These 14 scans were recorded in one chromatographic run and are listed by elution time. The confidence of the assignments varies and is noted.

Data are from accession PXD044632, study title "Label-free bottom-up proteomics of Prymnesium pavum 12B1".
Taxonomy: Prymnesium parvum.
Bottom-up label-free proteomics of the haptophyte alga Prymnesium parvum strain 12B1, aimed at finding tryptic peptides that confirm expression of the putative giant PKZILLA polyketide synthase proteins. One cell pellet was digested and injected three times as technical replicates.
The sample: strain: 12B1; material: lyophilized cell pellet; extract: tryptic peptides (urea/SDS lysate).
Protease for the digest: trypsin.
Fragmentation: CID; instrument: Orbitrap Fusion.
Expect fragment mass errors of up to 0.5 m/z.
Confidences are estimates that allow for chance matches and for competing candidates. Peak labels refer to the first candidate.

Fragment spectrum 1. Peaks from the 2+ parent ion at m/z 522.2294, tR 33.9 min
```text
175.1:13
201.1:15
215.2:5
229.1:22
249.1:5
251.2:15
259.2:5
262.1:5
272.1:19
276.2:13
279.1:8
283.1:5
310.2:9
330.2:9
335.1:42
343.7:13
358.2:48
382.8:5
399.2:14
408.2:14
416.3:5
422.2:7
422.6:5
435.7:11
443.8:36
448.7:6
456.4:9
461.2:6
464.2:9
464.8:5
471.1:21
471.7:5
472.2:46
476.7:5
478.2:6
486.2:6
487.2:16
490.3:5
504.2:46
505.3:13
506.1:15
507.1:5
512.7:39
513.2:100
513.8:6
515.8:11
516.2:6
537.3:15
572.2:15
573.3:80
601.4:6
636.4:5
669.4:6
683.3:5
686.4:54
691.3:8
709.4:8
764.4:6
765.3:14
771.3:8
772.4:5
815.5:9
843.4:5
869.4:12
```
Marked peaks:
y1 +R 175.1
y2 +C[Carbamidomethyl] 335.1
y3 +H 472.2
y4 +T 573.3
y5 +L 686.4
y5++ 343.7
y6 +E 815.5
y6++ 408.2
y7++ +A 443.8
b2 +[Formyl]-EA 229.1
b3 +E 358.2
b4 +L 471.1
b5 +T 572.2
b6 +H 709.4
b7 +C[Carbamidomethyl] 869.4
y5-NH3 669.4
b6-H2O 691.3
a2 201.1
a3 330.2
precursor-H2O++ 513.2
First choice: [Formyl]-EAELTHC[Carbamidomethyl]R (confidence 0.90)
Elemental formula: C41H66N14O16S
Mass error: -5.7 ppm
Backbone bonds with an ion: 7 of 7
Observed mass: 1042.444 Da

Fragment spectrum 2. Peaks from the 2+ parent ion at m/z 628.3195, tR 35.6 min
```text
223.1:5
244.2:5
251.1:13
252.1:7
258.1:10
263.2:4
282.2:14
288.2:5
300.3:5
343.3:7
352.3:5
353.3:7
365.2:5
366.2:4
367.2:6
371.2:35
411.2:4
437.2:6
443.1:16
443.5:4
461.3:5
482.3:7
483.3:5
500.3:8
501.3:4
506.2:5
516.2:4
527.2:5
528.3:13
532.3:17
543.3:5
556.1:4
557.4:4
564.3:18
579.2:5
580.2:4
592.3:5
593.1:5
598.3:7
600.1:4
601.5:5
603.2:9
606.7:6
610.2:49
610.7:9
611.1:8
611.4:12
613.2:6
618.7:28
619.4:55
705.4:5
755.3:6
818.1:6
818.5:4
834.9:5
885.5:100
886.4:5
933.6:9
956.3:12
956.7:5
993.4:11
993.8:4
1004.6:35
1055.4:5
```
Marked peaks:
y4 461.3
y5 +A 532.3
y6 +A 603.2
y9 +PAN 885.5
y10 +A 956.3
y11++ +V 528.3
b3 +LSV 300.3
b4 +A 371.2
b3-H2O 282.2
b4-H2O 353.3
a4 343.3
y4-H2O or y9++ 443.1
precursor-H2O++ 619.4
y9 isotope 886.4
First choice: LSVAPANAAN[Deamidated]GNR (confidence 0.80); LSVAPANAANGN[Deamidated]R (confidence 0.15)
Protein's organism: Prymnesium parvum
Observed mass: 1254.624 Da

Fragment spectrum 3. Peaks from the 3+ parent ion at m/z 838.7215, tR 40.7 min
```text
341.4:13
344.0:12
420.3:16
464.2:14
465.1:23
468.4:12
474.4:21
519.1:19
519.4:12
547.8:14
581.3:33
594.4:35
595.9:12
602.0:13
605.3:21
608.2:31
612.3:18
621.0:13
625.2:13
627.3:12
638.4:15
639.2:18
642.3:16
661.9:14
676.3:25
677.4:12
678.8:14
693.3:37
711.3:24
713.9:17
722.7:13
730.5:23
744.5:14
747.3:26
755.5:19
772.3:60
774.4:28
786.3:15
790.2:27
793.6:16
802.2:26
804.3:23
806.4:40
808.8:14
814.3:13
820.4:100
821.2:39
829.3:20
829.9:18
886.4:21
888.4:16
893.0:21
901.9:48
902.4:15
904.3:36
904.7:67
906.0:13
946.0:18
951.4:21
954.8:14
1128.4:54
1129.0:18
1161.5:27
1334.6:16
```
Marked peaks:
y4 420.3
y7 +GGA 605.3
y8 +A 676.3
y9 +A 747.3
y13 1161.5
y13++ 581.3
y19++ 901.9
y20++ +V 951.4
y24++ 1128.4
b6 612.3
b7 +V 711.3
b19++ 954.8
b7-H2O 693.3
b19-H2O++ 946.0
y8 isotope 677.4
First choice: EQPDAAVPEKSEAPTESAAGGASGEK via the M+1 peak (confidence 0.90)
Elemental formula: C103H165N29O44
Backbone bonds with an ion: 8 of 25
Protein's organism: Prymnesium parvum
Observed mass: 2513.143 Da (M+1 peak)

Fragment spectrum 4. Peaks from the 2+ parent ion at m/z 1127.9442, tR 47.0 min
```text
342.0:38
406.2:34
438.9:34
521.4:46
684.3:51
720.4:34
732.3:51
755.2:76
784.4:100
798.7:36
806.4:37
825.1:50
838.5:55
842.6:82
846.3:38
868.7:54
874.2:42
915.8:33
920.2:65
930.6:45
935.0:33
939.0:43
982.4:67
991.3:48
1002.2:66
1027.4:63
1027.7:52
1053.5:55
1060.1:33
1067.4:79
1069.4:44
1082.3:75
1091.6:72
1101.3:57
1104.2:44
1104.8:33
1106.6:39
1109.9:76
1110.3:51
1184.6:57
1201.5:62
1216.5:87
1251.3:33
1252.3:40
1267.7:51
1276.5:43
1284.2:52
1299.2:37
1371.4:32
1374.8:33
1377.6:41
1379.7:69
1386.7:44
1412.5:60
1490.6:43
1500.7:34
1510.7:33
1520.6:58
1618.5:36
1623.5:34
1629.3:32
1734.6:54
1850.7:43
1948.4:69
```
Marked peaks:
y3 +VC[Carbamidomethyl]K 406.2
y4 +D 521.4
y9 1201.5
y11 +NA 1386.7
y17++ 1027.4
b6 684.3
b7 +A 755.2
b9 +LN 982.4
b10 +A 1053.5
b11 +Y 1216.5
b13 +C[Carbamidomethyl]N 1490.6
First choice: AEGC[Carbamidomethyl]EHALNAYC[Carbamidomethyl]NQDDVC[Carbamidomethyl]K via the M+1 peak (confidence 0.99)
Elemental formula: C89H136N28O35S3
Backbone bonds with an ion: 10 of 18
Protein's organism: Prymnesium parvum
Observed mass: 2253.874 Da (M+1 peak)

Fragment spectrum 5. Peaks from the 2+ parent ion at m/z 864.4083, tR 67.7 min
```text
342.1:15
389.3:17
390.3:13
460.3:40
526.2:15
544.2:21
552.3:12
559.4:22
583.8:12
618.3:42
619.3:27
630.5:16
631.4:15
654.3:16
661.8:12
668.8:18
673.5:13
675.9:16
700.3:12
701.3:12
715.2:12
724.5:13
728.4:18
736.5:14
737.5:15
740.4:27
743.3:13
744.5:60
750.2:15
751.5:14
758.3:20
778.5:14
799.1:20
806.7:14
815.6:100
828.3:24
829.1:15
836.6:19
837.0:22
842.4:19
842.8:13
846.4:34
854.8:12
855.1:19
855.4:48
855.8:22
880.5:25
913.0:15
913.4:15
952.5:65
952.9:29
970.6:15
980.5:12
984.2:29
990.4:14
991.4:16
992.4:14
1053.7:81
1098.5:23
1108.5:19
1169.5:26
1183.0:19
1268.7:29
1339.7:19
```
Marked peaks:
y3 +TIR 389.3
y4 +A 460.3
y5 +V 559.4
y6 +A 630.5
y7 +N 744.5
y8 +A 815.6
y9 +H 952.5
y10 +T 1053.7
b8 913.4
b9 +A 984.2
b10 +N 1098.5
b11 +A 1169.5
b12 +V 1268.7
b13 +A 1339.7
b3-H2O 342.1
b5-H2O 544.2
b7-H2O 758.3
precursor-H2O++ 855.4
First choice: [Formyl]-ESDSDLTHANAVATIR (confidence 0.75); something unlisted (confidence 0.25)
Observed mass: 1726.802 Da

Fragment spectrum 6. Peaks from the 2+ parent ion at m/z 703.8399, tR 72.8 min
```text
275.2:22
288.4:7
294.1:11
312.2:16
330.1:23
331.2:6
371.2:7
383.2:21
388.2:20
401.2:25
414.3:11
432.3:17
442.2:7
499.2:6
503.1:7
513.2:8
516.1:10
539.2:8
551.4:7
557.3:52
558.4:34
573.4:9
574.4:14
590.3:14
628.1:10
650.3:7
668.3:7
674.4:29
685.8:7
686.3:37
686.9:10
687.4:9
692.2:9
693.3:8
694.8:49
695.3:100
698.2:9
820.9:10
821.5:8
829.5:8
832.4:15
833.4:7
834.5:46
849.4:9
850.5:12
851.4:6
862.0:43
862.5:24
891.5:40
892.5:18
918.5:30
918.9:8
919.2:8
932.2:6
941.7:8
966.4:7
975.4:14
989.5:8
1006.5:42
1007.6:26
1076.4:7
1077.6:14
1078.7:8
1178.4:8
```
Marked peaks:
y3 +LAK 331.2
y4 +T 432.3
y6 +AA 574.4
y8 +PY 834.5
y9 +G 891.5
y10 +D 1006.5
y11 +A 1077.6
b3 +[Formyl]-EAT 330.1
b4 +A 401.2
b5 +D 516.1
b6 +G 573.4
b8 +PY 833.4
b10 +AA 975.4
b11 +T 1076.4
y4-H2O 414.3
y6-NH3 557.3
y10-NH3 989.5
b3-H2O 312.2
b4-H2O 383.2
b5-NH3 499.2
precursor-H2O++ 695.3
y9 isotope 892.5
y10 isotope 1007.6
y11 isotope 1078.7
First choice: [Formyl]-EATADGPYAATLAK (confidence 0.85); something unlisted (confidence 0.15)
Elemental formula: C61H95N15O23
Mass error: -5.2 ppm
Backbone bonds with an ion: 7 of 13
Protein's organism: Prymnesium parvum
Observed mass: 1405.665 Da

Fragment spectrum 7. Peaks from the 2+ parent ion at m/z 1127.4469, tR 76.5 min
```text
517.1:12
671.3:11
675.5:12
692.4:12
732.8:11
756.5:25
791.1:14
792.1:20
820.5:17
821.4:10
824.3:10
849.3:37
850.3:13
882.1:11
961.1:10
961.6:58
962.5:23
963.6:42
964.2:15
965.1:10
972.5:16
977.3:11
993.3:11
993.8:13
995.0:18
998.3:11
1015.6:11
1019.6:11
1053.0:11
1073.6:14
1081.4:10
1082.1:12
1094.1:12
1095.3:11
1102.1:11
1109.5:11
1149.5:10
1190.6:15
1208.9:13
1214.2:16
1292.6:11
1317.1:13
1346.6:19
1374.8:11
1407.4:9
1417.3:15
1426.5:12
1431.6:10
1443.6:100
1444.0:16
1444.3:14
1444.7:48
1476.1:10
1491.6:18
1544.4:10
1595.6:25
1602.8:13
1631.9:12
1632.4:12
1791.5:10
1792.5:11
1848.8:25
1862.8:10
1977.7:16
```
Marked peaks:
y8 849.3
y12 1346.6
y13 +P 1443.6
y17 1848.8
y18++ +F 998.3
b10 1081.4
b13 +C[Carbamidomethyl]YS 1491.6
b17 1862.8
b18 +D 1977.7
y13-NH3 1426.5
b9-NH3 977.3
y8 isotope 850.3
First choice: EQFGC[Carbamidomethyl]STPSSC[Carbamidomethyl]YSAGGWDTR via the M+1 peak (confidence 0.99)
Elemental formula: C93H133N27O35S2
Backbone bonds with an ion: 9 of 19
Protein's organism: Prymnesium parvum
Observed mass: 2252.879 Da (M+1 peak)

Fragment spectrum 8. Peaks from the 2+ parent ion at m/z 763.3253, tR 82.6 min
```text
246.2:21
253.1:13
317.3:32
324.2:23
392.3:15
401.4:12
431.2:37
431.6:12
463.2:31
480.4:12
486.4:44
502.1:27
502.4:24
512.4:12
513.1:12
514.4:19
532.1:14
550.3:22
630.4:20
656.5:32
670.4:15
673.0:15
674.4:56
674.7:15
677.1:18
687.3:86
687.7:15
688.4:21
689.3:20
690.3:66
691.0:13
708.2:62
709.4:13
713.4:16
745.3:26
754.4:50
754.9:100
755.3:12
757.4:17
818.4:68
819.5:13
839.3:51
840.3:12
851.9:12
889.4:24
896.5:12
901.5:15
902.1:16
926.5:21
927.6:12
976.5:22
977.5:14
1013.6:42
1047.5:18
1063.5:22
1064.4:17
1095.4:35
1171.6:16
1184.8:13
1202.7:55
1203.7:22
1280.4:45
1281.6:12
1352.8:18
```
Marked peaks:
y2 +AR 246.2
y3 +A 317.3
y4 +N 431.2
y5 +A 502.4
y6 +Q 630.4
y7 +G 687.3
y8 +M 818.4
y9 +A 889.4
y10 +S 976.5
y11 +S 1063.5
y13 +FA 1281.6
b4 463.2
b5 +S 550.3
b7 +SA 708.2
b8 +M 839.3
b11 +GQA 1095.4
b13 +NA 1280.4
b5-H2O 532.1
b7-H2O 690.3
precursor-H2O++ 754.4
b7 isotope 709.4
y8 isotope 819.5
b8 isotope 840.3
y10 isotope 977.5
y11 isotope 1064.4
First choice: C[Pyro-carbamidomethyl]TFASSAMGQANAAR (confidence 0.70); something unlisted (confidence 0.30)
Observed mass: 1524.636 Da

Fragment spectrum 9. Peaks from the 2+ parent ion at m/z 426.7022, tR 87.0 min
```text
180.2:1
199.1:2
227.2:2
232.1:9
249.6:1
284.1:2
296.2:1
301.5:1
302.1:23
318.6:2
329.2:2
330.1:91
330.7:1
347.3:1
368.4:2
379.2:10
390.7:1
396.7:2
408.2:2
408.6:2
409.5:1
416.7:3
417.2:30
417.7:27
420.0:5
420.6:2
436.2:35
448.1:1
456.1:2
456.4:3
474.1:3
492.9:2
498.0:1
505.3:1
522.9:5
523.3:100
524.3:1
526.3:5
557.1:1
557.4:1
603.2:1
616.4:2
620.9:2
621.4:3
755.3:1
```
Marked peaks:
y2 +GR 232.1
y3 +F 379.2
y4 +G 436.2
y5 +S 523.3
y6++ +I 318.6
b3 +[Formyl]-MGI 330.1
b4 +S 417.2
b5 +G 474.1
b6 +F 621.4
b2-H2O 199.1
a3 302.1
precursor-H2O++ 417.7
y5 isotope 524.3
First choice: [Formyl]-MGISGFGR (confidence 0.90)
Elemental formula: C36H57N11O11S
Mass error: -7.2 ppm
Backbone bonds with an ion: 5 of 7
Protein's organism: Prymnesium parvum
Observed mass: 851.390 Da

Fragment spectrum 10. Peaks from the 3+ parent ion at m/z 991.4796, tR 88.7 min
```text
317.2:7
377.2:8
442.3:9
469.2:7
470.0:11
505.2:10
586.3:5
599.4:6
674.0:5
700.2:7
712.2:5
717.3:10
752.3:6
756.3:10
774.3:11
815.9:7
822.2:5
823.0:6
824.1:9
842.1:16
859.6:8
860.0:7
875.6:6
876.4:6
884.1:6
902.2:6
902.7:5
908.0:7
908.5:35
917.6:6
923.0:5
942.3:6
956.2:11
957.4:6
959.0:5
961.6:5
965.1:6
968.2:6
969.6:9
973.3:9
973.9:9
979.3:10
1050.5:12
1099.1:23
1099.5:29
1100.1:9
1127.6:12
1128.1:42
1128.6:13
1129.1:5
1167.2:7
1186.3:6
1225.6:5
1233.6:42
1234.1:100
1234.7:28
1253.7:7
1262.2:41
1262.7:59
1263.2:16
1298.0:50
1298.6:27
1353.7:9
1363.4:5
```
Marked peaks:
y3 +VAK 317.2
y15++ 815.9
y20++ 1050.5
y21++ +P 1099.5
y22++ +G 1128.1
y24++ +PD 1233.6
y25++ +G 1262.2
y25+++ 842.1
y26++ +A 1298.0
b3 +TFQ 377.2
b5 +AG 505.2
b7 +PD 717.3
b8 +G 774.3
b8-H2O 756.3
b19++ or y18++ 973.3
First choice: TFQAGPDGPPGLDSQLC[Carbamidomethyl]GFGAPRPTEVAK via the M+2 peak (confidence 0.85); something unlisted (confidence 0.15)
Elemental formula: C130H200N36O42S
Backbone bonds with an ion: 8 of 28
Protein's organism: Prymnesium parvum
Observed mass: 2971.417 Da (M+2 peak)

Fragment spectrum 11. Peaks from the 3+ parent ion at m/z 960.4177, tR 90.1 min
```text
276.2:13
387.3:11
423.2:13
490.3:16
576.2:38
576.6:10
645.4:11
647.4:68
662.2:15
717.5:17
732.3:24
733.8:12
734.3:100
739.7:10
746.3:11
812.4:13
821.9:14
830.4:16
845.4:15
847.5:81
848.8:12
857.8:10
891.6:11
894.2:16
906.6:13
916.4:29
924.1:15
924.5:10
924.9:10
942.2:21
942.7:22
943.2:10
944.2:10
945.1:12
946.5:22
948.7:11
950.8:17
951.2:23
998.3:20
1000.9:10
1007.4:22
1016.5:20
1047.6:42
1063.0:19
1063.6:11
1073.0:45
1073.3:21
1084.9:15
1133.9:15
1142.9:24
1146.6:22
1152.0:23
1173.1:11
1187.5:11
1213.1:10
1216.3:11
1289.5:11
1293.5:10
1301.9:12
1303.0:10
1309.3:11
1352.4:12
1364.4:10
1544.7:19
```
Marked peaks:
y2 +TR 276.2
y5 +NGE 576.2
y6 +A 647.4
y7 +S 734.3
y8 +L 847.5
y9 +V 946.5
y10 +T 1047.6
y11 +V 1146.6
y21++ 1173.1
b3 +KEE 387.3
b15++ 916.4
b17++ +TV 1016.5
b18++ +L 1073.0
b20++ +SA 1152.0
y8-NH3 830.4
b14-H2O++ 857.8
b17-H2O++ 1007.4
First choice: KEEFQC[Carbamidomethyl]M[Oxidation]DVDDDGFVTVLSANGETR via the M+1 peak (confidence 0.99)
Elemental formula: C119H184N32O47S2
Backbone bonds with an ion: 10 of 24
Protein's organism: Prymnesium parvum
Observed mass: 2878.231 Da (M+1 peak)

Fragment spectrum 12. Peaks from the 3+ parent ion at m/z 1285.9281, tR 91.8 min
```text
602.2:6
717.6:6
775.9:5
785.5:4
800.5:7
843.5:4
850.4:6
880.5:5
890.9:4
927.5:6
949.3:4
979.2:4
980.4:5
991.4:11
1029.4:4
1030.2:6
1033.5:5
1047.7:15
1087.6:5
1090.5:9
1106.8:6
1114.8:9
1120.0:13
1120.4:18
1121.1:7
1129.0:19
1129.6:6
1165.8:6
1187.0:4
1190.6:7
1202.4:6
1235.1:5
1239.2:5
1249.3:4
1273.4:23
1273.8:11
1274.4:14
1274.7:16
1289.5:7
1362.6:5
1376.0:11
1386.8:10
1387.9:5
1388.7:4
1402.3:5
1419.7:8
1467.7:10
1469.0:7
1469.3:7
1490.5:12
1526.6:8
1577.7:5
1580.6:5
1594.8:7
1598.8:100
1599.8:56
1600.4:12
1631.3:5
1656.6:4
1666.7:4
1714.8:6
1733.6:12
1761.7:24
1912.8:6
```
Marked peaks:
y12 1273.4
y13 +L 1386.8
y15 +PD 1598.8
y16 +Y 1761.7
b9 949.3
b16 1594.8
b20++ 991.4
b21++ +L 1047.7
b22++ +Y 1129.0
b24++ +PD 1235.1
b27++ +LPA 1376.0
b34++ 1733.6
y10-H2O 1087.6
b13-NH3 1362.6
b14-NH3 1419.7
b16-NH3 1577.7
y33+++ or b22-H2O++ 1120.0
y13 isotope 1387.9
y15 isotope 1599.8
First choice: QLQQHAATADDSLGASAEGELYPDLPADATEEAVNEK via the M+1 peak (confidence 0.90)
Elemental formula: C162H252N44O65
Backbone bonds with an ion: 9 of 36
Protein's organism: Prymnesium parvum
Observed mass: 3854.762 Da (M+1 peak)

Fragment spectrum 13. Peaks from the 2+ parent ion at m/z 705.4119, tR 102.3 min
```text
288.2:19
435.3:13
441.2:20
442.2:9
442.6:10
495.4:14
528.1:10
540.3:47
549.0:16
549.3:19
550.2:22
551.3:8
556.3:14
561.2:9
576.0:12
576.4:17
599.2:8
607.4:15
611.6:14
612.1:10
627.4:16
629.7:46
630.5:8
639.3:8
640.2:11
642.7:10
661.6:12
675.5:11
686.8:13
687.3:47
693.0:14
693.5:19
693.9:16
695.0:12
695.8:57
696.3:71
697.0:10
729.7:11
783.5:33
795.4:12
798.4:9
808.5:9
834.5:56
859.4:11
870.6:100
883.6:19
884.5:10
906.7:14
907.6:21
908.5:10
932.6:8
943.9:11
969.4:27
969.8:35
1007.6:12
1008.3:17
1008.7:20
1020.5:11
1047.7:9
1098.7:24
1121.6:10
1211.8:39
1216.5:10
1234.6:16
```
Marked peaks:
y7 783.5
y8 +S 870.6
y9 +V 969.8
y10 +E 1098.7
y11 +L 1211.8
b4 441.2
b5 +V 540.3
b6 +S 627.4
b9-H2O 932.6
precursor-H2O++ 696.3
First choice: PTLEVSPLIEAIK (confidence 0.99)
Elemental formula: C65H112N14O20
Mass error: -6.0 ppm
Backbone bonds with an ion: 5 of 12
Protein's organism: Prymnesium parvum
Observed mass: 1408.809 Da

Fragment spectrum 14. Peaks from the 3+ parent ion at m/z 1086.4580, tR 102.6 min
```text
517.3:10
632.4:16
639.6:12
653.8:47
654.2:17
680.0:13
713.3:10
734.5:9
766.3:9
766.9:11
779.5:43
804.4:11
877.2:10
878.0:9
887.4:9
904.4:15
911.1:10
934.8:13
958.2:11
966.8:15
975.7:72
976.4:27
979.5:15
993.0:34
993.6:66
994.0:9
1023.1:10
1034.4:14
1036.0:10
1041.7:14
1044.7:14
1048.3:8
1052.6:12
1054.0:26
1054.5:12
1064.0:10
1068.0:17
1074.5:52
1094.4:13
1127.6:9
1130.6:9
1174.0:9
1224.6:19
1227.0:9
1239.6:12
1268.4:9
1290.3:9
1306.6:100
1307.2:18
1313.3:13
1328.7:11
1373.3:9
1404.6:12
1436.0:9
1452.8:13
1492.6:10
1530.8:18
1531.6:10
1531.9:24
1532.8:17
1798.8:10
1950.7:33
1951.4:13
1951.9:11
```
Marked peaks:
y4 517.3
y5 +D 632.4
y6 +F 779.5
y8 +SI 979.5
y9 +D 1094.4
y11 +PD 1306.6
y11++ 653.8
y14++ +DGE 804.4
y18++ 1034.4
b9 1074.5
b17 1950.7
b22++ 1239.6
b23++ +F 1313.3
b20-H2O++ 1130.6
b21-H2O++ 1174.0
b17++ or b8 975.7
First choice: HLPDDPNWVDTDDEDGEPDDSIFDEQLK via the M+1 peak (confidence 0.90)
Elemental formula: C139H198N34O57
Backbone bonds with an ion: 9 of 27
Protein's organism: Prymnesium parvum
Observed mass: 3256.352 Da (M+1 peak)